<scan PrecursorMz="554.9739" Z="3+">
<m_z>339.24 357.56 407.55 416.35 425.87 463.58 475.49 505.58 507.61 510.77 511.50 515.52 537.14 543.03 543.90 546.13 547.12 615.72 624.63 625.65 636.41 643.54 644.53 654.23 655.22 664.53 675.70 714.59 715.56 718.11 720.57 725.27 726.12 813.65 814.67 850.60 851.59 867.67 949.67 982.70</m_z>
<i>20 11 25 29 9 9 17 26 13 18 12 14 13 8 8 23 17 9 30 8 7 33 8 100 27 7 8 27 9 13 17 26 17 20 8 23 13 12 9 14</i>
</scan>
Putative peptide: EVQPAEPVVAQVPTAK (firm)
Mods: none; Elemental formula: C74H123N19O24; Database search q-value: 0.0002; Order not shown by the fragments: E1-V2, P4-E6, P7-V8, P13-K16
Interpreted peaks: b3-H2O (339.24), y8(2+) (407.55), y4 (416.35), b8(2+) (425.87), b9(2+) (475.49), y10(2+) (505.58), y5 (515.52), b12-H2O(2+) (615.72), b12(2+) (624.63), b6-H2O (636.41), y6 (643.54), y6 M+1 (644.53), y13(2+) (654.23), y7 (714.59), y7 M+1 (715.56), y14(2+) (718.11), y8 (813.65), y8 M+1 (814.67), b8 (850.60), b8 M+1 (851.59), b9 (949.67)

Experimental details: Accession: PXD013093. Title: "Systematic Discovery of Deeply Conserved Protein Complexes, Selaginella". Source organism: Selaginella moellendorffii. Recorded for this sample: run type: fraction series; material: green tissue; extract: native protein extract, size exclusion chromatography; fraction: SEC fraction 06. Proteins were cut into peptides with trypsin. Run on Orbitrap Fusion Lumos. Fragment m/z values are accurate only to about 0.5.